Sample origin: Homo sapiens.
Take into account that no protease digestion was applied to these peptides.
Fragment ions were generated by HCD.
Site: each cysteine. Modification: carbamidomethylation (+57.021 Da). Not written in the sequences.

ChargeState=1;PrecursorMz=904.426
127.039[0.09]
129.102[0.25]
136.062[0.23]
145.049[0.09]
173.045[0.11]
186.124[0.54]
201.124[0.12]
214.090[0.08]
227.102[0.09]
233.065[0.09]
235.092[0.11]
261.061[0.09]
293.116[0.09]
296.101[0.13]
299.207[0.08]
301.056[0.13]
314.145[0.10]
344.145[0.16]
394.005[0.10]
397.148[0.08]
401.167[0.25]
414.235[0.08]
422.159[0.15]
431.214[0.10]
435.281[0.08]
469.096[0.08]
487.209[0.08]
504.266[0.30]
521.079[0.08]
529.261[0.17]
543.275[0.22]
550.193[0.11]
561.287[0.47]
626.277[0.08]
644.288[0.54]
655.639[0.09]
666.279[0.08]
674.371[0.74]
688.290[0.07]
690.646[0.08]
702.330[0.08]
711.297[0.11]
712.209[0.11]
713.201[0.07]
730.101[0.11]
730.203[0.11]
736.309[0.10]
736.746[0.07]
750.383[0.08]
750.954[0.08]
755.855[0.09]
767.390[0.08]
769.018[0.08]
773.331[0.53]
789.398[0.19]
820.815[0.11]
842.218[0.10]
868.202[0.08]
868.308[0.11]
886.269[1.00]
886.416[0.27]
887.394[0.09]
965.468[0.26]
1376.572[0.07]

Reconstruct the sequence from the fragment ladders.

A precursor at m/z 904.426 with charge 1+ means a neutral mass of 903.419 Da.

Starting from water plus a proton (19.018), the y series reads from the C-terminus:
y(n) 504.266: +485.248 = a gap that this step does not resolve
y(n) 561.287: +57.021 = G
y(n) 674.371: +113.084 = L/I
y(n) 789.398: +115.027 = D
From the last y ion to the intact peptide (MH+): 115.03 = D

b-ion series, N-terminus onward, starting at 1.007 (a proton):
b(n) 344.145: +343.138 = a gap that this step does not resolve
b(n) 401.167: +57.022 = G
b(n) 529.261: +128.094 = K
b(n) 644.288: +115.027 = D
b(n) 773.331: +129.043 = E
Delta (MH+ - H2O - last b): 113.08 = L/I

The peptide that matches is DDLGKDEL, with a calculated mass of 903.419 Da. These steps cannot tell L from I.

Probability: 99%
Peak identities:
504.266	y4
561.287	y5
674.371	y6
789.398	y7
344.145	b3
401.167	b4
529.261	b5
644.288	b6
773.331	b7
543.275	y5-H2O
626.277	b6-H2O
886.416	precursor-H2O
887.394	precursor-NH3
299.207	internal LGK
414.235	internal DLGK